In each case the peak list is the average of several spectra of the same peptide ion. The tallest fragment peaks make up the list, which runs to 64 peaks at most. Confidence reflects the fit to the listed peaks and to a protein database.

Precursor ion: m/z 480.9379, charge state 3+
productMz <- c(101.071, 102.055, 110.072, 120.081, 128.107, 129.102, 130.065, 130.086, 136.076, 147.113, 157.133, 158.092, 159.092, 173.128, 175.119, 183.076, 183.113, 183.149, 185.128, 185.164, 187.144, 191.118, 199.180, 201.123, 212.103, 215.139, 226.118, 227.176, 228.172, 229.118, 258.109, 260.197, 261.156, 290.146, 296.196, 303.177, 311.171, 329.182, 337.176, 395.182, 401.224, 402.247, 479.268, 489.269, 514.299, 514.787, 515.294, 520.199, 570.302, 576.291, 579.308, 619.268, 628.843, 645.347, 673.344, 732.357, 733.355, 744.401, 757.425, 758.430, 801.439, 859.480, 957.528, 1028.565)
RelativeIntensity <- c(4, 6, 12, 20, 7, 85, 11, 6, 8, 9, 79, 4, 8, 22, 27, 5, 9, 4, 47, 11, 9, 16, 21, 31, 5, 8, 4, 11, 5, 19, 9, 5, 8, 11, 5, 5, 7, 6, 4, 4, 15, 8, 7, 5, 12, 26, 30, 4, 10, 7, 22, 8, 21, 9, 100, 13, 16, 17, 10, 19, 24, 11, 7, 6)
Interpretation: ALVEAGVKPCGLGAR
Conf.: 0.99
Mods: none
Matched intensity: 52%
Ion assignments: 673.34 (y7); 157.13 (a2); 185.13 (b2); 201.12 (internal VE-CO); 515.29 (y11²⁺ isotope); 175.12 (y1); 514.79 (y11²⁺); 801.44 (y8); 579.31 (y12²⁺); 628.84 (y13²⁺); 229.12 (internal VE); 401.22 (y8²⁺); 570.30 (y12-H2O²⁺); 258.11 (internal EAG); 957.53 (y10); 576.29 (y6); 479.27 (y10²⁺); 1028.57 (y11); 102.06 (immonium E); 303.18 (y3); 228.17 (internal VK); 337.18 (y7²⁺); 158.09 (y1-NH3)

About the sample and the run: The sample derives from Escherichia coli. Fragmentation mode: HCD.